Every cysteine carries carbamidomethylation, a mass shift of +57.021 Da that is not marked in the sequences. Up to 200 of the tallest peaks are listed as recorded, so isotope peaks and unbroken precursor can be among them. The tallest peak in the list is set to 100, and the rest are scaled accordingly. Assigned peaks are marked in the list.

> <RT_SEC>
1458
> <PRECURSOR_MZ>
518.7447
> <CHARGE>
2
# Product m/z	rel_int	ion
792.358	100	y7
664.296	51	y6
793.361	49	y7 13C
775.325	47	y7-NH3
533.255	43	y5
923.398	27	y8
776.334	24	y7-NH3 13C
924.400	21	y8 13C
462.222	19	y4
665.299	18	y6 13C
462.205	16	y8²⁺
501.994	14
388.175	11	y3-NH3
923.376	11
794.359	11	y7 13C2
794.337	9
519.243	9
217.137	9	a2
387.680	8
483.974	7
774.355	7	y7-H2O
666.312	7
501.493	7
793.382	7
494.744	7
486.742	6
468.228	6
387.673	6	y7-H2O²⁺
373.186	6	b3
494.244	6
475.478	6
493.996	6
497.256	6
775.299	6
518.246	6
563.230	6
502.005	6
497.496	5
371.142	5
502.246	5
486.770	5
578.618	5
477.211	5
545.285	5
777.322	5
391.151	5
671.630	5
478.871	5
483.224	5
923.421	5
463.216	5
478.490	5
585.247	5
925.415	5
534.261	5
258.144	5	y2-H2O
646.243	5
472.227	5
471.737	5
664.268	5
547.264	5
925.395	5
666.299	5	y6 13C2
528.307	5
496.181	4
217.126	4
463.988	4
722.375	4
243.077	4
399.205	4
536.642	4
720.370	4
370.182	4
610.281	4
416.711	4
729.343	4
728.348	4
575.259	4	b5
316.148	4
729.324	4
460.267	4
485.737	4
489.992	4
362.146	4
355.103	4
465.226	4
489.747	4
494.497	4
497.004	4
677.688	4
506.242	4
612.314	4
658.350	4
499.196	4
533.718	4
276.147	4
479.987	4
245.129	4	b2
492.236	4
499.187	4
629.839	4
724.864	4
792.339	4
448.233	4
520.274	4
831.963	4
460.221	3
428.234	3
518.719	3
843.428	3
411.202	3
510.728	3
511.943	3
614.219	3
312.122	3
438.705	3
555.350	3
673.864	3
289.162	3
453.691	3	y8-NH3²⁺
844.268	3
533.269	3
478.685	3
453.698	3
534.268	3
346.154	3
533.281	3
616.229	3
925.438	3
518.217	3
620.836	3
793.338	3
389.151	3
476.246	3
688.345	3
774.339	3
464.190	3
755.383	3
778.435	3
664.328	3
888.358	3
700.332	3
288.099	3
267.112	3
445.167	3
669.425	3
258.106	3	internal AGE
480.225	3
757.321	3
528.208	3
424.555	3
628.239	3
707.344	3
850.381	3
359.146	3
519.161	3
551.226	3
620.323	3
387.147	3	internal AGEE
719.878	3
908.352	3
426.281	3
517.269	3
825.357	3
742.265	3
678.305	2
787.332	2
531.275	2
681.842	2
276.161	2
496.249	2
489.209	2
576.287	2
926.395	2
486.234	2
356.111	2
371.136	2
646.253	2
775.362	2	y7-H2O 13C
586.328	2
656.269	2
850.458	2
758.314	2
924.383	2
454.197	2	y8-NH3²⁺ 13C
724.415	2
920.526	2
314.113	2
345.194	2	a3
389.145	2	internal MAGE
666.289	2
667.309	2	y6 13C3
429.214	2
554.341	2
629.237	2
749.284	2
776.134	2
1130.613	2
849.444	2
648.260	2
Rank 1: LMQMAGEEK
Conf.: near certain, 99%
Other contenders: n/a
Modified residues: none
Mass error: +1.9 ppm
Taxon: Candidatus Lokiarchaeum

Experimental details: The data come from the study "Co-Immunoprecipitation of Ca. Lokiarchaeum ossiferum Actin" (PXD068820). The sample analysed here came from Candidatus Lokiarchaeum ossiferum. The digest was prepared with trypsin. Mass spectrometer used: timsTOF HT.